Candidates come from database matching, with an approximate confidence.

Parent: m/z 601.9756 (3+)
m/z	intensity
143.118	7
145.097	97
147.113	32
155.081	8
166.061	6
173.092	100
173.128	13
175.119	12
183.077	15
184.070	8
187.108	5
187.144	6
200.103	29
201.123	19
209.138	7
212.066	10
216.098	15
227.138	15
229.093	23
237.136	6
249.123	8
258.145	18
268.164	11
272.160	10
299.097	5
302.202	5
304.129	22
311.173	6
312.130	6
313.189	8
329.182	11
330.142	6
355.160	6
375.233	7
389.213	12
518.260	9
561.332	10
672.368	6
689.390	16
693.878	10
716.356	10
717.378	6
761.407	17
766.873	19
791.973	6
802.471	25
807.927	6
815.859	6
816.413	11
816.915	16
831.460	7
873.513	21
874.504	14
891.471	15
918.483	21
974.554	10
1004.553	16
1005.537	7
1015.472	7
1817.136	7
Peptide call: TAVTSELRAEVEENQK
Confidence: strong
Mods: none | Elemental formula: C74H126N22O30 | Theoretical neutral mass: 1802.9010 Da | Precursor error: +2.2 ppm | Share of listed intensity explained: 39% | Cleavages seen: 6 of 15 | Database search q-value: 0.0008 | Organism: Bos taurus | Neutral mass: 1802.905 Da | Residues the ladder does not order: T1-A2, S5-E12, N14-Q15
Marked peaks: 173.092 [b2+], 145.097 [a2+], 147.113 [y1+], 766.873 [y13++], 258.145 [y2-NH3+], 816.915 [y14++ iso1], 389.213 [y3+], 816.413 [y14++], 716.356 [y12++], 272.160 [b3+], 518.260 [y4+], 155.081 [b2-H2O+]

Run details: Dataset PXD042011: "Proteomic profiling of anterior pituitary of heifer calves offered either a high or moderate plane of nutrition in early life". The sample derives from Bos taurus. The sample: material: anterior pituitary; time: 21 weeks of age. Digestion: trypsin. The mass spectrometer used was Q Exactive HF, with HCD as the fragmentation method.